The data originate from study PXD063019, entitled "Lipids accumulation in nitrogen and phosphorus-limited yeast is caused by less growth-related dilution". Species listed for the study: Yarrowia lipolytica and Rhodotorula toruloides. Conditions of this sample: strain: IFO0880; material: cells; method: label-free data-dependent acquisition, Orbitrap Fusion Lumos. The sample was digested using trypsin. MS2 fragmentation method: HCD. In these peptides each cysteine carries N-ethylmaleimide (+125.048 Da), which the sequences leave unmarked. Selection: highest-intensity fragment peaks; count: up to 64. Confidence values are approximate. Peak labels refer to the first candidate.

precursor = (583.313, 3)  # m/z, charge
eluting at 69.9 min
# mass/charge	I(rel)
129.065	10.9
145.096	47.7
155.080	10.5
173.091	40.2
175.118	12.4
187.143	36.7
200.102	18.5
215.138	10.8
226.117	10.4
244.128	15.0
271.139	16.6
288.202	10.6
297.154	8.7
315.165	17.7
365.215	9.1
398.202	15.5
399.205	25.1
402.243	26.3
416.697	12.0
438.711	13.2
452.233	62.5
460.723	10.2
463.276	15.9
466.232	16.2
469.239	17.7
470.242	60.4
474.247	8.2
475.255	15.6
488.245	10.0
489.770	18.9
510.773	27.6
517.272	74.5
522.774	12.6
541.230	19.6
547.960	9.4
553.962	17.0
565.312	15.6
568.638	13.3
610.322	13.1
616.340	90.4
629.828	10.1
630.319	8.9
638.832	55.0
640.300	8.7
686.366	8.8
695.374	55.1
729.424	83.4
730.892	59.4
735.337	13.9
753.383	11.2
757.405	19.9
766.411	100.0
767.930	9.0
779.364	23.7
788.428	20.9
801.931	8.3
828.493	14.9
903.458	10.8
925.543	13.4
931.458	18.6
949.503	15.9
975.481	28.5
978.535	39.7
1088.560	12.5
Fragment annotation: -
Candidate: not identified
Observed mass: 1746.917 Da